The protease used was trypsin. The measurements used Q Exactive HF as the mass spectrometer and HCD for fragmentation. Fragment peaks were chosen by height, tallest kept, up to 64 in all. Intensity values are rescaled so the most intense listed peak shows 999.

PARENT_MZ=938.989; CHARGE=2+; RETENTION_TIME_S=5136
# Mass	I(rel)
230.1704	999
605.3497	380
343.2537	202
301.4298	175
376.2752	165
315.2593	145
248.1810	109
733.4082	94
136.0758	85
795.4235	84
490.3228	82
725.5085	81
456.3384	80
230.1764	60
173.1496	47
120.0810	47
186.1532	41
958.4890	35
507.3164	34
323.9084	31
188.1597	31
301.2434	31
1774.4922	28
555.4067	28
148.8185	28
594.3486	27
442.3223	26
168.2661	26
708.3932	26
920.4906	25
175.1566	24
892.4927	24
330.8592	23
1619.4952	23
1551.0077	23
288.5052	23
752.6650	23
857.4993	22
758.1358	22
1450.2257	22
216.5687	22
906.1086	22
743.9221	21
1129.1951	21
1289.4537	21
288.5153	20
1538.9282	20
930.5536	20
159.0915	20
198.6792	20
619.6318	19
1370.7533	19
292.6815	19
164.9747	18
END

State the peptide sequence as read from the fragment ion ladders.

The precursor sits at m/z 938.989 with charge 2+, so the neutral mass is 1875.963 Da.

Start at 19.018 (water plus a proton) and follow the y series from the C-terminus:
y1 376.2752: +357.2574 = K(+229.16)
y2 507.3164: +131.0412 = M
y3 594.3486: +87.0322 = S
y4 708.3932: +114.0446 = N
y5 795.4235: +87.0303 = S
y6 958.4890: +163.0655 = Y
The whole peptide (MH+) lies 918.48 above the last y ion, matching residues left unassigned

The b ions, taken from the N-terminus, build up from a proton (1.007):
b1 343.2537: +342.2464 = L/I with the terminal +229.16
b2 490.3228: +147.0691 = F
b3 605.3497: +115.0269 = D
b4 733.4082: +128.0585 = Q

Joining the ladders at b 733.4082 and y 958.4890: 186.08 = W

(tmt)-LFDQWYSNSMK(tmt) is the matched peptide, and its calculated mass is 1875.960 Da. These steps cannot tell L from I.

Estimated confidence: 0.99
Peak annotations: 376.28 y1, 507.32 y2, 594.35 y3, 708.39 y4, 795.42 y5, 958.49 y6, 343.25 b1, 490.32 b2, 605.35 b3, 733.41 b4, 315.26 a1, 120.08 Imm-F, 136.08 Imm-Y, 159.09 Imm-W, 230.17 cleaved tag